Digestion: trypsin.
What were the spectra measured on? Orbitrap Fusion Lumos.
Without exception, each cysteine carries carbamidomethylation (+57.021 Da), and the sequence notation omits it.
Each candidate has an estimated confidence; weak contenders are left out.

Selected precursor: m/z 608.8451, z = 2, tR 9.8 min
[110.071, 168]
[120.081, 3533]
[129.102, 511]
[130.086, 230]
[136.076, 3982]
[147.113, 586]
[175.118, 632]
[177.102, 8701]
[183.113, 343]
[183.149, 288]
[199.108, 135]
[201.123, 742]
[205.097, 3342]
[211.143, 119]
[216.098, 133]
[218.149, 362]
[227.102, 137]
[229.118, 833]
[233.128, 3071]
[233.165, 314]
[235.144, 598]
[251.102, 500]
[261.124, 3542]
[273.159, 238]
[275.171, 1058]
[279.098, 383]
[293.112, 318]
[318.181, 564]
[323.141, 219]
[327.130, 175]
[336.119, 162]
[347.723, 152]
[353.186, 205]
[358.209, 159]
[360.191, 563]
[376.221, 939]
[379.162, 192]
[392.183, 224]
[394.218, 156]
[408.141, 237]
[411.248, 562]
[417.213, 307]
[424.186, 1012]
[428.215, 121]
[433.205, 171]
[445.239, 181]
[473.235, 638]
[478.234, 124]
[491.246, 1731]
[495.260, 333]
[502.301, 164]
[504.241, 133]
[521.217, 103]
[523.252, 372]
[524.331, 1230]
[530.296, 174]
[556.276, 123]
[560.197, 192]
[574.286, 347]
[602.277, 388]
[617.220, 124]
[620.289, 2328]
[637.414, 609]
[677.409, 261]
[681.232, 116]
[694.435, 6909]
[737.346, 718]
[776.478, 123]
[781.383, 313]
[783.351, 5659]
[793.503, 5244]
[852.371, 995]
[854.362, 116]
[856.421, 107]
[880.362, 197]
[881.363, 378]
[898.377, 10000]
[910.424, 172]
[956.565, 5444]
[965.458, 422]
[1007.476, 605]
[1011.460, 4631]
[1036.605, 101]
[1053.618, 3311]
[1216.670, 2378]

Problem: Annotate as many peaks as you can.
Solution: 110.07 immonium H | 136.08 immonium Y | 175.12 y1+ | 233.13 a2+ | 261.12 b2+ | 347.72 y6++ | 360.19 internal PYV | 394.22 y3-NH3+ | 411.25 y3+ | 417.21 internal PYVG | 424.19 b3+ | 495.26 a4+ | 523.25 b4+ | 524.33 y4+ | 530.30 internal PYVGI | 637.41 y5+ | 677.41 y6-NH3+ | 694.44 y6+ | 776.48 y7-NH3+ | 793.50 y7+ | 956.57 y8+ | 1053.62 y9+

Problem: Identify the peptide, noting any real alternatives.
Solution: YPYVGILHVR [99%]

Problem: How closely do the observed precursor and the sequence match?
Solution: Calc. m/z 608.8455, error -0.6 ppm.